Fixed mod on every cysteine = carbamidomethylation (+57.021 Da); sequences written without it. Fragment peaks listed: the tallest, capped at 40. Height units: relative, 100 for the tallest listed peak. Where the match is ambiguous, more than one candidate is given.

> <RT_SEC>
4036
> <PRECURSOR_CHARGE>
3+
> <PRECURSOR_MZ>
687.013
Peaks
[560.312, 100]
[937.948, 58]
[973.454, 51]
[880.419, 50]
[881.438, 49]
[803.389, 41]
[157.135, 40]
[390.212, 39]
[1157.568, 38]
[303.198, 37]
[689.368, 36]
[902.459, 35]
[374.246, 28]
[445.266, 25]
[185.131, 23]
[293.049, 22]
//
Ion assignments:
mz,ion
390.212,y4
560.312,y6
689.368,y7
803.389,y8
902.459,y9
880.419,y16++
937.948,y17++
973.454,y18++
185.131,b2
1157.568,b10
157.135,a2
Best candidate: IADATIRDWDVNEGLTGGR [good, 90%]
Modified residues: none; Share of listed intensity explained: 76%; Source protein: Penicillin-binding protein 2x (pbpX, P14677); Species: Streptococcus pneumoniae; Precursor neutral mass: 2058.017 Da

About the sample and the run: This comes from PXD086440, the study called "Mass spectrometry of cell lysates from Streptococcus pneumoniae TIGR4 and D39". Species listed for the study: Streptococcus pneumoniae TIGR4 and Streptococcus pneumoniae D39. Filtered lysates separated on Superdex 75 SEC; fractions 4-5 concentrated (10 kDa cutoff), run on 12% SDS-PAGE, Coomassie-stained bands excised and trypsin-digested; LC-MS/MS on Q Exactive HF. Sample details: strain: TIGR4; genotype: wild type; material: cell lysate; extract: size-exclusion fractions 4-5, >10 kDa, SDS-PAGE band. Proteolysis was carried out with trypsin. Instrument for these spectra: Q Exactive HF.